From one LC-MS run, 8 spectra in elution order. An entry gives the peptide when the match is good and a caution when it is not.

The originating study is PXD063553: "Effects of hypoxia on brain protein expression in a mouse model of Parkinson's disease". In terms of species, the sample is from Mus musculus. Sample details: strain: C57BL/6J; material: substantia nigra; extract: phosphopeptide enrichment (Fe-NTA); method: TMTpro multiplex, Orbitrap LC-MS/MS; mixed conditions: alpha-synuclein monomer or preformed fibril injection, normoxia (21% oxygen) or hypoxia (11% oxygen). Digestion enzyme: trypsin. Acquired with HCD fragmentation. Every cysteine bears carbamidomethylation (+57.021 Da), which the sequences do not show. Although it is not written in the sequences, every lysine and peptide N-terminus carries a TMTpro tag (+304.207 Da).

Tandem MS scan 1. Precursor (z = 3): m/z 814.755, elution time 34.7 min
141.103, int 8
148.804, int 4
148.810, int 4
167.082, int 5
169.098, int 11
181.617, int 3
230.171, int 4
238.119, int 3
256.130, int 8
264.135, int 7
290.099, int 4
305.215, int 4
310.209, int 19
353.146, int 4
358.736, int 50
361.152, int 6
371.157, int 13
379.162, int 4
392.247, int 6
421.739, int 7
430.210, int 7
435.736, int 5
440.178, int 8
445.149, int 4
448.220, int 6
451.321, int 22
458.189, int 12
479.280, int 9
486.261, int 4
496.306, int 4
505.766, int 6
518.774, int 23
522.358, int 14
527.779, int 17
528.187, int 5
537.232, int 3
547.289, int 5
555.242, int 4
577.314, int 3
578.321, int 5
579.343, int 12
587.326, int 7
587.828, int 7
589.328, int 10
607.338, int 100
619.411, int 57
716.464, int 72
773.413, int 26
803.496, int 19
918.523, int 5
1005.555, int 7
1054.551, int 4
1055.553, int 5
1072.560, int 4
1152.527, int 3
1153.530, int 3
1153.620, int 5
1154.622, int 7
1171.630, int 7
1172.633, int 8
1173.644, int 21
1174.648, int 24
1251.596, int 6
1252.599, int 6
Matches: {"SSQPS[Phospho]PTTVPASDSPPAK": "99%"}
Source protein: MAP7 domain-containing protein 1 (Map7d1, A2AJI0)
Order not shown by the fragments: P4-V9, P10-A11
Peak annotations:
141.103, int 8 "int(PA-CO)"
148.804, int 4 "?"
148.810, int 4 "?"
167.082, int 5 "?"
169.098, int 11 "int(PA)"
181.617, int 3 "?"
230.171, int 4 "?"
238.119, int 3 "int(PAS-H2O)"
256.130, int 8 "int(PAS)"
264.135, int 7 "?"
290.099, int 4 "int(SDS)"
305.215, int 4 "intact tag"
310.209, int 19 "y3++"
353.146, int 4 "?"
358.736, int 50 "y4++"
361.152, int 6 "?"
371.157, int 13 "int(PASD)"
379.162, int 4 "?"
392.247, int 6 "b1"
421.739, int 7 "?"
430.210, int 7 "?"
435.736, int 5 "?"
440.178, int 8 "?"
445.149, int 4 "?"
448.220, int 6 "?"
451.321, int 22 "y1"
458.189, int 12 "int(PASDS)"
479.280, int 9 "b2"
486.261, int 4 "?"
496.306, int 4 "?"
505.766, int 6 "?"
518.774, int 23 "?"
522.358, int 14 "y2"
527.779, int 17 "?"
528.187, int 5 "?"
537.232, int 3 "?"
547.289, int 5 "?"
555.242, int 4 "int(PASDSP)"
577.314, int 3 "?"
578.321, int 5 "y9-H2O++"
579.343, int 12 "a3"
587.326, int 7 "y9++"
587.828, int 7 "y9++ 13C"
589.328, int 10 "b3-H2O"
607.338, int 100 "b3"
619.411, int 57 "y3"
716.464, int 72 "y4"
773.413, int 26 "b5-H3PO4"
803.496, int 19 "y5"
918.523, int 5 "y6"
1005.555, int 7 "y7"
1054.551, int 4 "?"
1055.553, int 5 "?"
1072.560, int 4 "b8-H3PO4"
1152.527, int 3 "b8-H2O"
1153.530, int 3 "b8-H2O 13C"
1153.620, int 5 "?"
1154.622, int 7 "?"
1171.630, int 7 "b9-H3PO4"
1172.633, int 8 "b9-H3PO4 13C"
1173.644, int 21 "y9"
1174.648, int 24 "y9 13C"
1251.596, int 6 "b9-H2O"
1252.599, int 6 "b9-H2O 13C"

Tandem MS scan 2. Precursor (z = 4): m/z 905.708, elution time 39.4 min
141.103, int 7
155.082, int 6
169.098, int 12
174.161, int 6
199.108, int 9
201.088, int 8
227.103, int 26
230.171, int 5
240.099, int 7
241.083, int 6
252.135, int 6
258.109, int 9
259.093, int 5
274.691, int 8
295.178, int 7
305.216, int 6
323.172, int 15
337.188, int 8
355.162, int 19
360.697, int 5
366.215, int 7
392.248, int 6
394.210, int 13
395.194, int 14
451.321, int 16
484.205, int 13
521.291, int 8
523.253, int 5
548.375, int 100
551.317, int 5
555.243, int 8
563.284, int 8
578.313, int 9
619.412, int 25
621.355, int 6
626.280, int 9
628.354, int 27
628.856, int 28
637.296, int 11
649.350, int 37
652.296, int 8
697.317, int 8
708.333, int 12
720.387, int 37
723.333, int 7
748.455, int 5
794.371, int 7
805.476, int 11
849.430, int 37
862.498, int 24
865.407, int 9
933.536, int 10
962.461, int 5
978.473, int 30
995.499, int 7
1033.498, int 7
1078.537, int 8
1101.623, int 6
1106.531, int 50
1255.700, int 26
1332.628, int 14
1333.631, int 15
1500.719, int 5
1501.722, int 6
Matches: {"SEGAAEEQPEPAPAPEQEAAAPGPAAGGEAPK": "99%"}
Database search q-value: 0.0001
Source protein: Brain acid soluble protein 1 (Basp1, Q91XV3)
Order not shown by the fragments: P9-E10, P11-A12, P13-A21, P22-G23, P24-A25
Peak annotations:
141.103, int 7 "int(PA-CO)"
155.082, int 6 "int(PG)"
169.098, int 12 "int(PA)"
174.161, int 6 "?"
199.108, int 9 "int(PE-CO)"
201.088, int 8 "int(AE)"
227.103, int 26 "int(PE)"
230.171, int 5 "?"
240.099, int 7 "int(EQ-H2O)"
241.083, int 6 "int(EE-H2O)"
252.135, int 6 "int(PGP)"
258.109, int 9 "int(EQ)"
259.093, int 5 "int(EE)"
274.691, int 8 "y2++"
295.178, int 7 "?"
305.216, int 6 "intact tag"
323.172, int 15 "int(APGP)"
337.188, int 8 "int(PAPA)"
355.162, int 19 "int(EQP)"
360.697, int 5 "?"
366.215, int 7 "y4-NH3++"
392.248, int 6 "b1"
394.210, int 13 "int(PGPAA)"
395.194, int 14 "int(PEPA)"
451.321, int 16 "y1"
484.205, int 13 "int(EEQP)"
521.291, int 8 "b2"
523.253, int 5 "int(PAPEQ)"
548.375, int 100 "y2"
551.317, int 5 "y9++"
555.243, int 8 "int(PEQEA)"
563.284, int 8 "int(PEPAPA)"
578.313, int 9 "b3"
619.412, int 25 "y3"
621.355, int 6 "a4"
626.280, int 9 "int(PEQEAA)"
628.354, int 27 "y11++"
628.856, int 28 "y11++ 13C"
637.296, int 11 "?"
649.350, int 37 "b4"
652.296, int 8 "int(PAPEQE)"
697.317, int 8 "?"
708.333, int 12 "?"
720.387, int 37 "b5"
723.333, int 7 "?"
748.455, int 5 "y4"
794.371, int 7 "?"
805.476, int 11 "y5"
849.430, int 37 "b6"
862.498, int 24 "y6"
865.407, int 9 "?"
933.536, int 10 "y7"
962.461, int 5 "?"
978.473, int 30 "b7"
995.499, int 7 "?"
1033.498, int 7 "?"
1078.537, int 8 "a8"
1101.623, int 6 "y9"
1106.531, int 50 "b8"
1255.700, int 26 "y11"
1332.628, int 14 "b10"
1333.631, int 15 "b10 13C"
1500.719, int 5 "b12"
1501.722, int 6 "b12 13C"

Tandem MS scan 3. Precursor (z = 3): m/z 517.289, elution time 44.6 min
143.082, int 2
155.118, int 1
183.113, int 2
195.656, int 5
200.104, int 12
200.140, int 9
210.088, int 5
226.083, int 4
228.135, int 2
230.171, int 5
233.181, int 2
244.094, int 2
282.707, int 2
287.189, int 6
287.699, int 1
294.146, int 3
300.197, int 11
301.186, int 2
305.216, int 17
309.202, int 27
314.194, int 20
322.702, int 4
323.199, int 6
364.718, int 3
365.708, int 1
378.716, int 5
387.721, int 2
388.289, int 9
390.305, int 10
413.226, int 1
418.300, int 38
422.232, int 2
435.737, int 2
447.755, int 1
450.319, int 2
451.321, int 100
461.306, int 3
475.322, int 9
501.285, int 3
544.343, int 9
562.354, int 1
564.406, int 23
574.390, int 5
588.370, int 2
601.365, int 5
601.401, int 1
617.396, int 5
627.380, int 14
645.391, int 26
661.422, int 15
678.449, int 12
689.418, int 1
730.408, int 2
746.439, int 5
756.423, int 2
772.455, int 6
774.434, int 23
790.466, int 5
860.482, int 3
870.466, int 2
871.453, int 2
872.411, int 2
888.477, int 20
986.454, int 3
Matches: {"IGST[Phospho]ENLK": "55%", "IGS[Phospho]TENLK": "40%"}
Same sequence; the site is what is uncertain.
Source protein: Microtubule-associated protein tau (Mapt, P10637)
Peak annotations, taking the likeliest candidate:
143.082, int 2 "?"
155.118, int 1 "?"
183.113, int 2 "?"
195.656, int 5 "?"
200.104, int 12 "?"
200.140, int 9 "int(NL-CO)"
210.088, int 5 "?"
226.083, int 4 "int(EN-H2O)"
228.135, int 2 "int(NL)"
230.171, int 5 "?"
233.181, int 2 "?"
244.094, int 2 "int(EN)"
282.707, int 2 "y2++"
287.189, int 6 "?"
287.699, int 1 "?"
294.146, int 3 "?"
300.197, int 11 "?"
301.186, int 2 "?"
305.216, int 17 "intact tag"
309.202, int 27 "?"
314.194, int 20 "?"
322.702, int 4 "?"
323.199, int 6 "?"
364.718, int 3 "?"
365.708, int 1 "?"
378.716, int 5 "?"
387.721, int 2 "?"
388.289, int 9 "?"
390.305, int 10 "a1"
413.226, int 1 "?"
418.300, int 38 "b1"
422.232, int 2 "?"
435.737, int 2 "?"
447.755, int 1 "?"
450.319, int 2 "?"
451.321, int 100 "y1"
461.306, int 3 "?"
475.322, int 9 "b2"
501.285, int 3 "?"
544.343, int 9 "b3-H2O"
562.354, int 1 "b3"
564.406, int 23 "y2"
574.390, int 5 "?"
588.370, int 2 "?"
601.365, int 5 "?"
601.401, int 1 "?"
617.396, int 5 "?"
627.380, int 14 "?"
645.391, int 26 "b4-H3PO4"
661.422, int 15 "y3-NH3"
678.449, int 12 "y3"
689.418, int 1 "?"
730.408, int 2 "?"
746.439, int 5 "?"
756.423, int 2 "?"
772.455, int 6 "?"
774.434, int 23 "b5-H3PO4"
790.466, int 5 "y4-NH3"
860.482, int 3 "?"
870.466, int 2 "?"
871.453, int 2 "?"
872.411, int 2 "b5"
888.477, int 20 "b6-H3PO4"
986.454, int 3 "b6"

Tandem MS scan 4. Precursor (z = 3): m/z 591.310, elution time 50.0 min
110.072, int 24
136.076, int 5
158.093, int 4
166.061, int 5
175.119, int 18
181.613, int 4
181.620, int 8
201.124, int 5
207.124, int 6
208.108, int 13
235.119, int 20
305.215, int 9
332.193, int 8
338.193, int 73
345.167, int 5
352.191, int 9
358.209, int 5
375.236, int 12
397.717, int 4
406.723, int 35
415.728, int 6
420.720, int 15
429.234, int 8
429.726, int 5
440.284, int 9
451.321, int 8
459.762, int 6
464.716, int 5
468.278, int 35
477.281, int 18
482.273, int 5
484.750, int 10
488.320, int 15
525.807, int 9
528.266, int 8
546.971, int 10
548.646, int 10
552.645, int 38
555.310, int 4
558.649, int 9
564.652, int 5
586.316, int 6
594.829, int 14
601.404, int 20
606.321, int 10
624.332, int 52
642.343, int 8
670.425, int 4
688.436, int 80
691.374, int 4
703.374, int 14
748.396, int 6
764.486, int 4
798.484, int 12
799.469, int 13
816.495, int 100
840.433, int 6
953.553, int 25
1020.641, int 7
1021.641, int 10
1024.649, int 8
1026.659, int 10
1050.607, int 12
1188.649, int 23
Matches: {"YSS[Phospho]PHQSLLSIR": "98%"}
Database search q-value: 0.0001
Source protein: Sodium channel protein type 1 subunit alpha (Scn1a, A2APX8)
Order not shown by the fragments: S10-I11
Peak annotations:
110.072, int 24 "imm. H"
136.076, int 5 "imm. Y"
158.093, int 4 "y1-NH3"
166.061, int 5 "?"
175.119, int 18 "y1"
181.613, int 4 "?"
181.620, int 8 "?"
201.124, int 5 "int(SL)"
207.124, int 6 "int(PH-CO)"
208.108, int 13 "?"
235.119, int 20 "int(PH)"
305.215, int 9 "intact tag"
332.193, int 8 "?"
338.193, int 73 "?"
345.167, int 5 "?"
352.191, int 9 "?"
358.209, int 5 "y3-NH3"
375.236, int 12 "y3"
397.717, int 4 "?"
406.723, int 35 "?"
415.728, int 6 "?"
420.720, int 15 "?"
429.234, int 8 "?"
429.726, int 5 "b5-H3PO4++"
440.284, int 9 "a1"
451.321, int 8 "?"
459.762, int 6 "?"
464.716, int 5 "?"
468.278, int 35 "b1"
477.281, int 18 "y8++"
482.273, int 5 "?"
484.750, int 10 "?"
488.320, int 15 "y4"
525.807, int 9 "y9++"
528.266, int 8 "?"
546.971, int 10 "?"
548.646, int 10 "?"
552.645, int 38 "?"
555.310, int 4 "b2"
558.649, int 9 "precursor-H3PO4+++"
564.652, int 5 "?"
586.316, int 6 "?"
594.829, int 14 "?"
601.404, int 20 "y5"
606.321, int 10 "?"
624.332, int 52 "b3-H3PO4"
642.343, int 8 "?"
670.425, int 4 "y6-H2O"
688.436, int 80 "y6"
691.374, int 4 "?"
703.374, int 14 "?"
748.396, int 6 "?"
764.486, int 4 "?"
798.484, int 12 "y7-H2O"
799.469, int 13 "y7-NH3"
816.495, int 100 "y7"
840.433, int 6 "?"
953.553, int 25 "y8"
1020.641, int 7 "?"
1021.641, int 10 "?"
1024.649, int 8 "?"
1026.659, int 10 "?"
1050.607, int 12 "y9"
1188.649, int 23 "?"

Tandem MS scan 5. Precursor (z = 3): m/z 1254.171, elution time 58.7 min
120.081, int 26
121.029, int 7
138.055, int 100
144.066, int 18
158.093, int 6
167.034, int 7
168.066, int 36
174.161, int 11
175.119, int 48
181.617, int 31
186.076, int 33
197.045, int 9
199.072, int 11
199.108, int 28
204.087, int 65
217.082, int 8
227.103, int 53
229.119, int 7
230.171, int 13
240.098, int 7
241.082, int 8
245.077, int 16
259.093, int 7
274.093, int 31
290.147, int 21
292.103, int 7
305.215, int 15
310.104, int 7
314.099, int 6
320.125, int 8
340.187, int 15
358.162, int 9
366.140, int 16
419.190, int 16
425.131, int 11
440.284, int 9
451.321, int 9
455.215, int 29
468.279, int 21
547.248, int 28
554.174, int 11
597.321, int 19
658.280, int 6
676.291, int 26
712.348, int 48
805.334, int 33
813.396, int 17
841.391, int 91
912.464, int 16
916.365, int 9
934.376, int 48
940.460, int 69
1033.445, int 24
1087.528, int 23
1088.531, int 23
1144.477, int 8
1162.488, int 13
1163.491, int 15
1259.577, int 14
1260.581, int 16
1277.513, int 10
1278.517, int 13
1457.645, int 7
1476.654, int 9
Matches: {"YEDEVFGDS[Phospho]EPELDEESEDEVEEEQEDR": "55%", "YEDEVFGDSEPELDEES[Phospho]EDEVEEEQEDR": "40%"}
Same sequence; the site is what is uncertain.
Source protein: Ras GTPase-activating protein-binding protein 2 (G3bp2, P97379)
Peak annotations, taking the likeliest candidate:
120.081, int 26 "imm. F"
121.029, int 7 "?"
138.055, int 100 "?"
144.066, int 18 "?"
158.093, int 6 "y1-NH3"
167.034, int 7 "?"
168.066, int 36 "?"
174.161, int 11 "?"
175.119, int 48 "y1"
181.617, int 31 "?"
186.076, int 33 "?"
197.045, int 9 "?"
199.072, int 11 "int(ES-H2O)"
199.108, int 28 "int(EP-CO)"
204.087, int 65 "?"
217.082, int 8 "int(ES)"
227.103, int 53 "int(EP)"
229.119, int 7 "int(EV)"
230.171, int 13 "?"
240.098, int 7 "?"
241.082, int 8 "int(EE-H2O)"
245.077, int 16 "int(ED)"
259.093, int 7 "int(EE)"
274.093, int 31 "?"
290.147, int 21 "y2"
292.103, int 7 "?"
305.215, int 15 "intact tag"
310.104, int 7 "?"
314.099, int 6 "?"
320.125, int 8 "int(FGD)"
340.187, int 15 "int(PEL)"
358.162, int 9 "int(ELD)"
366.140, int 16 "?"
419.190, int 16 "y3"
425.131, int 11 "?"
440.284, int 9 "a1"
451.321, int 9 "?"
455.215, int 29 "int(PELD)"
468.279, int 21 "b1"
547.248, int 28 "y4"
554.174, int 11 "?"
597.321, int 19 "b2"
658.280, int 6 "y5-H2O"
676.291, int 26 "y5"
712.348, int 48 "b3"
805.334, int 33 "y6"
813.396, int 17 "a4"
841.391, int 91 "b4"
912.464, int 16 "a5"
916.365, int 9 "y7-H2O"
934.376, int 48 "y7"
940.460, int 69 "b5"
1033.445, int 24 "y8"
1087.528, int 23 "b6"
1088.531, int 23 "b6 13C"
1144.477, int 8 "y9-H2O"
1162.488, int 13 "y9"
1163.491, int 15 "y9 13C"
1259.577, int 14 "b8"
1260.581, int 16 "b8 13C"
1277.513, int 10 "y10"
1278.517, int 13 "y10 13C"
1457.645, int 7 "b10-H3PO4"
1476.654, int 9 "?"

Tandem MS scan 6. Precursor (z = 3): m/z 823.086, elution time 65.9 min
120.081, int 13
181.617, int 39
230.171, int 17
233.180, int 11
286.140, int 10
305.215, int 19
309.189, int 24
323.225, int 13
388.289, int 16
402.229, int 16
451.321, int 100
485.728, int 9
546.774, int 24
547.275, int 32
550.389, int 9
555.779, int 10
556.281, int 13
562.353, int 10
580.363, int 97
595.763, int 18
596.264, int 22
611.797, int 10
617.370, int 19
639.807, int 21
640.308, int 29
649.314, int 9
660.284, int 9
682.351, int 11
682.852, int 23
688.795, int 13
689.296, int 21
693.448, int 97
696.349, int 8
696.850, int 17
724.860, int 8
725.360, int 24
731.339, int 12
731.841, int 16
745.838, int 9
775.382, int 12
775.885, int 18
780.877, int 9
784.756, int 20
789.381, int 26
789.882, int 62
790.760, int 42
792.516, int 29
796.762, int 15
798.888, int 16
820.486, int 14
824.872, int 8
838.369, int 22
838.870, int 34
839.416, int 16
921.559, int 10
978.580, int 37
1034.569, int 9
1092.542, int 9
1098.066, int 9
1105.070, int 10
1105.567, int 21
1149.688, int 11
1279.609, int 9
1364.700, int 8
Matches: {"RSS[Phospho]WSSDEGIGEVLEK": "65%", "RS[Phospho]SWSSDEGIGEVLEK": "30%"}
Same sequence; the site is what is uncertain.
Source protein: Transmembrane protein 94 (Tmem94, Q7TSH8)
Peak annotations, taking the likeliest candidate:
120.081, int 13 "?"
181.617, int 39 "?"
230.171, int 17 "?"
233.180, int 11 "?"
286.140, int 10 "int(GEV)"
305.215, int 19 "intact tag"
309.189, int 24 "b3-H3PO4++"
323.225, int 13 "?"
388.289, int 16 "?"
402.229, int 16 "b4-H3PO4++"
451.321, int 100 "y1"
485.728, int 9 "b5-H2O++"
546.774, int 24 "b7-H3PO4++"
547.275, int 32 "b7-H3PO4++ 13C"
550.389, int 9 "?"
555.779, int 10 "?"
556.281, int 13 "?"
562.353, int 10 "y2-H2O"
580.363, int 97 "y2"
595.763, int 18 "b7++"
596.264, int 22 "b7++ 13C"
611.797, int 10 "?"
617.370, int 19 "b3-H3PO4"
639.807, int 21 "b9-H3PO4++"
640.308, int 29 "b9-H3PO4++ 13C"
649.314, int 9 "?"
660.284, int 9 "b8++"
682.351, int 11 "?"
682.852, int 23 "?"
688.795, int 13 "b9++"
689.296, int 21 "b9++ 13C"
693.448, int 97 "y3"
696.349, int 8 "b10-H3PO4++"
696.850, int 17 "?"
724.860, int 8 "b11-H3PO4++"
725.360, int 24 "?"
731.339, int 12 "?"
731.841, int 16 "?"
745.838, int 9 "?"
775.382, int 12 "?"
775.885, int 18 "?"
780.877, int 9 "?"
784.756, int 20 "?"
789.381, int 26 "b12-H3PO4++"
789.882, int 62 "?"
790.760, int 42 "?"
792.516, int 29 "y4"
796.762, int 15 "?"
798.888, int 16 "?"
820.486, int 14 "?"
824.872, int 8 "?"
838.369, int 22 "b12++"
838.870, int 34 "b12++ 13C"
839.416, int 16 "?"
921.559, int 10 "y5"
978.580, int 37 "y6"
1034.569, int 9 "?"
1092.542, int 9 "b7-H3PO4"
1098.066, int 9 "?"
1105.070, int 10 "?"
1105.567, int 21 "?"
1149.688, int 11 "?"
1279.609, int 9 "?"
1364.700, int 8 "?"

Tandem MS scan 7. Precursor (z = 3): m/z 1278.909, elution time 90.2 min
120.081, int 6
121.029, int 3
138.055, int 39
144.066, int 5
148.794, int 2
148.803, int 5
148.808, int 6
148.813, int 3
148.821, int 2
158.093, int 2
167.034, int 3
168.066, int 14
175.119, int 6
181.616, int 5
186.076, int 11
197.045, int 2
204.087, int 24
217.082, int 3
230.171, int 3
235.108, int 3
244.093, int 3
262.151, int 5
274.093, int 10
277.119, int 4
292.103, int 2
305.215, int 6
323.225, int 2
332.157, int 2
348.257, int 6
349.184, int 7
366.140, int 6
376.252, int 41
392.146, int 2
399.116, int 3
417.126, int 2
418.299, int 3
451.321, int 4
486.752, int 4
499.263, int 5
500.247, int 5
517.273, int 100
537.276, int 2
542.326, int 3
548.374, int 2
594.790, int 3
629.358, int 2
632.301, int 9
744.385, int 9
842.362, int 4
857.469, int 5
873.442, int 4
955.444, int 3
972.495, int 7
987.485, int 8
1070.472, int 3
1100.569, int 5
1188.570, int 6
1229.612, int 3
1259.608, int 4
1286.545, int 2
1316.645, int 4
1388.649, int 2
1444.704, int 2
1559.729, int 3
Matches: {"APSS[Phospho]DLDTDAEGDDFELLDQSELNQLDPASSR": "50%", "APS[Phospho]SDLDTDAEGDDFELLDQSELNQLDPASSR": "50%"}
Same sequence; the site is what is uncertain.
Source protein: Reticulophagy regulator 3 (Retreg3, Q9CQV4)
Peak annotations, taking the likeliest candidate:
120.081, int 6 "imm. F"
121.029, int 3 "?"
138.055, int 39 "?"
144.066, int 5 "?"
148.794, int 2 "?"
148.803, int 5 "?"
148.808, int 6 "?"
148.813, int 3 "?"
148.821, int 2 "?"
158.093, int 2 "y1-NH3"
167.034, int 3 "?"
168.066, int 14 "?"
175.119, int 6 "y1"
181.616, int 5 "?"
186.076, int 11 "?"
197.045, int 2 "?"
204.087, int 24 "?"
217.082, int 3 "int(DT)"
230.171, int 3 "?"
235.108, int 3 "?"
244.093, int 3 "int(DQ)"
262.151, int 5 "y2"
274.093, int 10 "?"
277.119, int 4 "int(FE)"
292.103, int 2 "?"
305.215, int 6 "intact tag"
323.225, int 2 "?"
332.157, int 2 "y3-NH3"
348.257, int 6 "a1"
349.184, int 7 "y3"
366.140, int 6 "?"
376.252, int 41 "b1"
392.146, int 2 "int(DFE)"
399.116, int 3 "?"
417.126, int 2 "int(EGDD)"
418.299, int 3 "?"
451.321, int 4 "?"
486.752, int 4 "?"
499.263, int 5 "y5-H2O"
500.247, int 5 "y5-NH3"
517.273, int 100 "y5"
537.276, int 2 "?"
542.326, int 3 "b3-H2O"
548.374, int 2 "?"
594.790, int 3 "?"
629.358, int 2 "b4-H3PO4"
632.301, int 9 "y6"
744.385, int 9 "b5-H3PO4"
842.362, int 4 "b5"
857.469, int 5 "b6-H3PO4"
873.442, int 4 "y8"
955.444, int 3 "b6"
972.495, int 7 "b7-H3PO4"
987.485, int 8 "y9"
1070.472, int 3 "b7"
1100.569, int 5 "y10"
1188.570, int 6 "b9-H3PO4"
1229.612, int 3 "y11"
1259.608, int 4 "b10-H3PO4"
1286.545, int 2 "b9"
1316.645, int 4 "y12"
1388.649, int 2 "b11-H3PO4"
1444.704, int 2 "y13"
1559.729, int 3 "y14"

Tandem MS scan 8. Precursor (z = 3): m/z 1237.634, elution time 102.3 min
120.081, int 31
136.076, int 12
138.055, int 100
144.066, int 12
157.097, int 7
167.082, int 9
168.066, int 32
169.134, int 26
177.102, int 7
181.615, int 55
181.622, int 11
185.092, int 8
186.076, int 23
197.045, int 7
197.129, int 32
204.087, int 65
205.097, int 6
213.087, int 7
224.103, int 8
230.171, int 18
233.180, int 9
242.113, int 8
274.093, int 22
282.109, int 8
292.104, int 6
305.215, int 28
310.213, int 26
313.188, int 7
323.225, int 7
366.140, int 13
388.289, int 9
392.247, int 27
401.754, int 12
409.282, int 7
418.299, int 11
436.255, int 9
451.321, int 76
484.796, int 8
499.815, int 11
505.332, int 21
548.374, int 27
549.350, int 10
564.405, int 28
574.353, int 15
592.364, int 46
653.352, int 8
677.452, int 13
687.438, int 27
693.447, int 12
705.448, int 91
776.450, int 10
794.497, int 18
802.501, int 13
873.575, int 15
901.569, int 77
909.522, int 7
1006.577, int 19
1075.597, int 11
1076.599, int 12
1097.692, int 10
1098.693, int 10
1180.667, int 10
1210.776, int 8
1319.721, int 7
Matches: {"SISLPVPVLVEDTSSSSEYGSVS[Phospho]PDTELK": "85%"}
Source protein: Mitogen-activated protein kinase kinase kinase 5 (Map3k5, O35099)
Order not shown by the fragments: P7-V8, V10-S23
Peak annotations:
120.081, int 31 "?"
136.076, int 12 "imm. Y"
138.055, int 100 "?"
144.066, int 12 "?"
157.097, int 7 "?"
167.082, int 9 "?"
168.066, int 32 "?"
169.134, int 26 "?"
177.102, int 7 "?"
181.615, int 55 "?"
181.622, int 11 "?"
185.092, int 8 "?"
186.076, int 23 "?"
197.045, int 7 "?"
197.129, int 32 "?"
204.087, int 65 "?"
205.097, int 6 "?"
213.087, int 7 "?"
224.103, int 8 "?"
230.171, int 18 "?"
233.180, int 9 "?"
242.113, int 8 "?"
274.093, int 22 "?"
282.109, int 8 "?"
292.104, int 6 "?"
305.215, int 28 "intact tag"
310.213, int 26 "int(LPV)"
313.188, int 7 "?"
323.225, int 7 "?"
366.140, int 13 "?"
388.289, int 9 "?"
392.247, int 27 "b1"
401.754, int 12 "?"
409.282, int 7 "int(VPVL)"
418.299, int 11 "?"
436.255, int 9 "?"
451.321, int 76 "y1"
484.796, int 8 "?"
499.815, int 11 "?"
505.332, int 21 "b2"
548.374, int 27 "?"
549.350, int 10 "?"
564.405, int 28 "y2"
574.353, int 15 "b3-H2O"
592.364, int 46 "b3"
653.352, int 8 "int(PVLVED)"
677.452, int 13 "a4"
687.438, int 27 "b4-H2O"
693.447, int 12 "y3"
705.448, int 91 "b4"
776.450, int 10 "?"
794.497, int 18 "y4"
802.501, int 13 "b5"
873.575, int 15 "a6"
901.569, int 77 "b6"
909.522, int 7 "y5"
1006.577, int 19 "y6"
1075.597, int 11 "y7-H3PO4"
1076.599, int 12 "y7-H3PO4 13C"
1097.692, int 10 "b8"
1098.693, int 10 "b8 13C"
1180.667, int 10 "?"
1210.776, int 8 "b9"
1319.721, int 7 "?"